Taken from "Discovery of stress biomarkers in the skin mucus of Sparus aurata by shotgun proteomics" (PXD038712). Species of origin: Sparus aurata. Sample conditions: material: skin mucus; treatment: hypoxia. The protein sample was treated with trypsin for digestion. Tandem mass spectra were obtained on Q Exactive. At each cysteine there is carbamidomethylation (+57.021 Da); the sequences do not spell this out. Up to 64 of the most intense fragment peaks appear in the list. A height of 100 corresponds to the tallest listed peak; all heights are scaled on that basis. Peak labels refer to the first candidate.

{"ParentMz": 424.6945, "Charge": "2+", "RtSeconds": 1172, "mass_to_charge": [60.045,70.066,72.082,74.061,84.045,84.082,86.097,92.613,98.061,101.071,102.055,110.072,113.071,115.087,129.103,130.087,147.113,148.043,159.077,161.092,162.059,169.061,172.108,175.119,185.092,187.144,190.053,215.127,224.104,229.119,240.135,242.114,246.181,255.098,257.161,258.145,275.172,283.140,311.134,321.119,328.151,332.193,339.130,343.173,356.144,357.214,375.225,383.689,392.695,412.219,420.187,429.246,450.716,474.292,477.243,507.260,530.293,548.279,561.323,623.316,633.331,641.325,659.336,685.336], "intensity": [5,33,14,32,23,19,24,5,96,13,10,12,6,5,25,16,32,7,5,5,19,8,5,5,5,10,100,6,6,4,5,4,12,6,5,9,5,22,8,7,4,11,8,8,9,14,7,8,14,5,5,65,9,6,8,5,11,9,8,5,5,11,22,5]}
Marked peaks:
y1 +K: 147.113
y2 +Q: 275.172
y3 +G: 332.193
y4 +P: 429.246
y4²⁺: 215.127
y5 +T: 530.293
y6 +E: 659.336
b1 +[Acetyl]-M[Oxidation]: 190.053
y1-H2O: 129.103
y1-NH3: 130.087
y2-H2O: 257.161
y2-NH3: 258.145
y4-NH3: 412.219
y6-H2O: 641.325
b2-CH4SO: 255.098
b3-CH4SO: 356.144
a1: 162.059
prec-CH4SO²⁺: 392.695
internal PGQ: 283.140
internal ETP: 328.151
imm(P): 70.066
imm(T): 74.061
imm(E-H2O): 84.045
imm(K-NH3): 84.082
imm(Q): 101.071
imm(E): 102.055
Peptide call: [Acetyl]-M[Oxidation]ETPGQK
Reliability: 0.99
Not ruled out: nothing close
Calculated monoisotopic mass: 847.3746 Da | Precursor error: -0.1 ppm | Share of listed intensity explained: 59% | Bonds covered: 6 of 6 | Protein match: Lamin A (LMNA, A0A671W445) | Protein's organism: Sparus aurata | Precursor neutral mass: 847.374 Da | Stretches of unproven order: none